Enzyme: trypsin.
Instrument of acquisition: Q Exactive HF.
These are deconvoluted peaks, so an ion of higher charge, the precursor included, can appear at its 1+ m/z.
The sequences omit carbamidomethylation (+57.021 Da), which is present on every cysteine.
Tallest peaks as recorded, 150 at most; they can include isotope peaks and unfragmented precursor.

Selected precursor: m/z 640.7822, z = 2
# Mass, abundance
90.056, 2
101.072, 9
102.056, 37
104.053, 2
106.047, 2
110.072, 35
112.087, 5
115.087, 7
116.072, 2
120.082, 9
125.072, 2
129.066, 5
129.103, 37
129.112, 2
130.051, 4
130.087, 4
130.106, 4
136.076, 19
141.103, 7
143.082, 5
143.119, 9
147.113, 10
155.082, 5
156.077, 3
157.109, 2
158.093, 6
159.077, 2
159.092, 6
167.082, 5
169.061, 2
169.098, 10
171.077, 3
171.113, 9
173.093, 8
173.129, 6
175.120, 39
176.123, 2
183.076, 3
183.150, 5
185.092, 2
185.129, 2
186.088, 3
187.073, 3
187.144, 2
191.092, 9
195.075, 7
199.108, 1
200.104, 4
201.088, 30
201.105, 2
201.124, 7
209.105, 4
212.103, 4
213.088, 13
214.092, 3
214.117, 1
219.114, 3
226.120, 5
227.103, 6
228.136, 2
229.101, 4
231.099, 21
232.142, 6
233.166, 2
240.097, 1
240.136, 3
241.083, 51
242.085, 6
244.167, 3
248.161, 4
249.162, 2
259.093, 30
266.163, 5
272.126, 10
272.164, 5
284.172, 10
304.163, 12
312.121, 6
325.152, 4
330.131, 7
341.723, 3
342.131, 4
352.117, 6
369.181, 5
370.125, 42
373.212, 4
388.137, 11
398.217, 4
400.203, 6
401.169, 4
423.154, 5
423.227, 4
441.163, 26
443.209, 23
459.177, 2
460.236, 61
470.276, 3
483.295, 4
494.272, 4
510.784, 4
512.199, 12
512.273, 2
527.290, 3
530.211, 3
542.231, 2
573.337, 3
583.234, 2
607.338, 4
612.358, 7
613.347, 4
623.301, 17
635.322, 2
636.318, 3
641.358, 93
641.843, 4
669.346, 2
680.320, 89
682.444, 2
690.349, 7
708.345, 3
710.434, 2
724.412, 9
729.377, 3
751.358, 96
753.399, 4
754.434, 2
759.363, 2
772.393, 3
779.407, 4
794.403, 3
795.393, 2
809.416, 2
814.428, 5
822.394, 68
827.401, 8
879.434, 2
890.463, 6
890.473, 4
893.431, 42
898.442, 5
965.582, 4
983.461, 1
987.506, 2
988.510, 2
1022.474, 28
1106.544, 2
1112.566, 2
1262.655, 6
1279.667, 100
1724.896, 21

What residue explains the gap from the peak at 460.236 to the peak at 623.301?
Spacing 163.065 -> tyrosine (Y), residue mass 163.063.

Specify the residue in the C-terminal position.
R = arginine.

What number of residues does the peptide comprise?
Its length is 12 residues.

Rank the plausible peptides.
1. EEEAAAGYPMGR (firm)

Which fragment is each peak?
175.120 y1, 232.142 y2, 460.236 y4, 623.301 y5, 680.320 y6, 751.358 y7, 822.394 y8, 893.431 y9, 1022.474 y10, 259.093 b2, 388.137 b3, 459.177 b4, 530.211 b5, 157.109 y1-H2O, 158.093 y1-NH3, 443.209 y4-NH3, 241.083 b2-H2O, 370.125 b3-H2O, 441.163 b4-H2O, 512.199 b5-H2O, 583.234 b6-H2O, 102.056 a1, 231.099 a2, 101.072 internal-AG-CO, 115.087 internal-AA-CO, 129.066 internal-AG, 143.082 internal-AA, 173.093 internal-EA-CO, 183.076 internal-EA-H2O, 200.104 internal-AAG, 201.088 internal-EA, 201.105 internal-PM-CO, 214.117 internal-AAA, 229.101 internal-PM, 272.126 internal-EAA, 312.121 internal-EEA-H2O, 330.131 internal-EEA, 401.169 internal-EEAA, 104.053 Imm-M, 112.087 Imm-R-NH3, 129.112 Imm-R, 136.076 Imm-Y, 176.123 y1 13C, 242.085 b2-H2O 13C

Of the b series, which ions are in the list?
b2, b3, b4 and b5.

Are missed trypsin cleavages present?
None present.